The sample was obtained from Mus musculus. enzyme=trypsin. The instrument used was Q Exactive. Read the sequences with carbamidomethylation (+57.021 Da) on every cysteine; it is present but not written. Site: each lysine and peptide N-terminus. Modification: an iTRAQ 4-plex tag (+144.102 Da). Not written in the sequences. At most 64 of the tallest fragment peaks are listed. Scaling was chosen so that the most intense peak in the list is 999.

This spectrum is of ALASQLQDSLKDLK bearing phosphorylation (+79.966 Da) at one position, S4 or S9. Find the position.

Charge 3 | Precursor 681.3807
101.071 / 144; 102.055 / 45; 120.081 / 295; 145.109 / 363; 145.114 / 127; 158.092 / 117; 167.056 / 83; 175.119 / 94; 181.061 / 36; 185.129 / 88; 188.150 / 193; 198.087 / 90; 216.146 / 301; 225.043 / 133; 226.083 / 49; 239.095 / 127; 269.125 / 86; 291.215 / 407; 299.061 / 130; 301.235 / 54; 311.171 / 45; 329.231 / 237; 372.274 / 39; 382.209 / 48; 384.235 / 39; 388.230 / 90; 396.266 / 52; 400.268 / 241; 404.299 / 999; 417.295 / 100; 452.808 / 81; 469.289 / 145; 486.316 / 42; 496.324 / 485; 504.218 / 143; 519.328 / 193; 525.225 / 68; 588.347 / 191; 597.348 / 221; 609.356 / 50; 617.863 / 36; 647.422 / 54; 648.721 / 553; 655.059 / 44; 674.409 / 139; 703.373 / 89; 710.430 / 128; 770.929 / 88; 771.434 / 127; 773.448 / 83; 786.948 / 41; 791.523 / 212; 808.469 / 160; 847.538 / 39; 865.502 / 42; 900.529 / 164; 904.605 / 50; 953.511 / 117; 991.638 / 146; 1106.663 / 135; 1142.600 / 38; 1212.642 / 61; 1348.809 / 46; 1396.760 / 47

S4 is the site: ALAS(+79.97)QLQDSLKDLK. The observation of y6(2+) at 496.324, y9(2+) at 674.409 and y6 at 991.638 is consistent with S4 and inconsistent with S9.

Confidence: 99%
Matched peaks: 404.299 [y2], 648.721 [prec-H3PO4(3+)], 496.324 [y6(2+)], 291.215 [y1], 145.109 [intact tag], 216.146 [b1], 400.268 [b3], 329.231 [b2], 597.348 [b5-H3PO4], 791.523 [y4], 188.150 [a1], 519.328 [y3], 588.347 [internal DSLK], 808.469 [y12-H3PO4(2+)], 991.638 [y6], 469.289 [b4-H3PO4], 101.071 [Q immonium], 674.409 [y9(2+)], 1106.663 [y7], 710.430 [b6-H3PO4], 771.434 [b12-H3PO4(2+) M+1], 953.511 [b8-H3PO4], 388.230 [internal KD], 185.129 [internal LA], 770.929 [b12-H3PO4(2+)], 452.808 [y5(2+)], 301.235 [a2], 396.266 [y4(2+)], 904.605 [y5], 609.356 [y8-NH3(2+)], 372.274 [a3], 617.863 [y8(2+)]